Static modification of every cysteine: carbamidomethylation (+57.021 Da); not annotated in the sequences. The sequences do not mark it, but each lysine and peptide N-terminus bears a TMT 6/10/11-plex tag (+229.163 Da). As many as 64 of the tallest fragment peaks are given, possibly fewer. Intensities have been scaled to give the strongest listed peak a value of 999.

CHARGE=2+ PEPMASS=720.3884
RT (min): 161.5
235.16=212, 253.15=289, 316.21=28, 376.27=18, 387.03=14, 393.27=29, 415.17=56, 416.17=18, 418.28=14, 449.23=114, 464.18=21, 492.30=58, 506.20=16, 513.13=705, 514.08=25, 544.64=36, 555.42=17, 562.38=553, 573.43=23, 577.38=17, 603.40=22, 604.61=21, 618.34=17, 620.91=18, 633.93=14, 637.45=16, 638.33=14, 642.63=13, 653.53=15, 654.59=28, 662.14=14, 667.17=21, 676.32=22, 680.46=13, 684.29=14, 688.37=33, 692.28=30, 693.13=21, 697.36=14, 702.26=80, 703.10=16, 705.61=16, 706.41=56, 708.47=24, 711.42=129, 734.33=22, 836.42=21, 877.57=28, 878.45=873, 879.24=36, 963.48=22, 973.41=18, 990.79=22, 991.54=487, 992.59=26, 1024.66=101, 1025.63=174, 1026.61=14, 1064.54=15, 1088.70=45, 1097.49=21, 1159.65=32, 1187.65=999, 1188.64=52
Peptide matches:
1) LYAEGDIPVPH (firm, 99%)
PTMs: only the fixed ones | Formula: C64[13C]4H103N14[15N]O19 | Precursor error: -2.5 ppm | Share of listed intensity explained: 67% | Bond coverage: 6 of 10 | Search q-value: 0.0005 | Source protein: Nicotinate-nucleotide pyrophosphorylase [carboxylating] (Qprt, Q5I0M2) | Neutral mass: 1438.762 Da
Annotated peaks: y2-H2O (235.16), y2 (253.15), y4 (449.23), y5 (562.38), b4-H2O (688.37), b4 (706.41), parent-H2O++ (711.42), y7 (734.33), b6 (878.45), a7 (963.48), b7 (991.54), b7 13C (992.59), b8 (1088.70), y10 (1097.49), a9 (1159.65), b9 (1187.65), b9 13C (1188.64)

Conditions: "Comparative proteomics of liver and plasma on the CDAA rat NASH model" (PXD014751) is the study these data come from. The sample was obtained from Rattus norvegicus. Sample details: strain: Han Wistar (RjHan:WI); time: 12 weeks on diet; diet: CDAA and CSAA animals mixed in one TMT plex. Proteolysis was carried out with trypsin. MS instrument: Orbitrap Fusion Lumos | fragmentation: CID. MS2 resolution: low (0.5 m/z tolerance).